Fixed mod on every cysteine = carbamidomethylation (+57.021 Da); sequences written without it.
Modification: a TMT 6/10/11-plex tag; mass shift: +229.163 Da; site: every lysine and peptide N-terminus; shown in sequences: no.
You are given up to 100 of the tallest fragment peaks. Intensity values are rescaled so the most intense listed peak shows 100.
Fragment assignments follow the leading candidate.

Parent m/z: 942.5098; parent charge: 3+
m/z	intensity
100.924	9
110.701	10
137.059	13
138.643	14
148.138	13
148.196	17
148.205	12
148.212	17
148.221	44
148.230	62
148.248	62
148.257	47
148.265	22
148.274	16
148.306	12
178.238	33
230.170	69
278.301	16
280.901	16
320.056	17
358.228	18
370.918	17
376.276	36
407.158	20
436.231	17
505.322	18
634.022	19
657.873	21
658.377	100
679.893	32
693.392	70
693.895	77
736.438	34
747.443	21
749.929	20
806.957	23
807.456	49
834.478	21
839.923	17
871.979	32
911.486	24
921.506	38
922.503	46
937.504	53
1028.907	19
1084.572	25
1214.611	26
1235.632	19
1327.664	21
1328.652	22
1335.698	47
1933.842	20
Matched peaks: 376.276 y1 | 505.322 y2 | 747.443 y4 | 834.478 y5 | 921.506 y6 | 1084.572 y7 | 1327.664 y9 | 358.228 b1 | 657.873 b7^2 | 693.392 b8^2 | 749.929 b9^2 | 806.957 b10^2 | 407.158 internal NEY | 230.170 cleaved tag | 693.895 b8^2+i
Match: QIKENENAINEYSSELEK [99%]
Modified residues: only the fixed ones | Precursor error: +0.4 ppm | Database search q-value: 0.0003 | Neutral mass: 2824.508 Da

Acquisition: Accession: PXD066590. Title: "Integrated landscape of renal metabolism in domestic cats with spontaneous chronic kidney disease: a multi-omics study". Origin (species): Felis catus. Conditions of this sample: material: kidney medulla. The enzyme used for digestion was trypsin. Instrument: Orbitrap Fusion Lumos.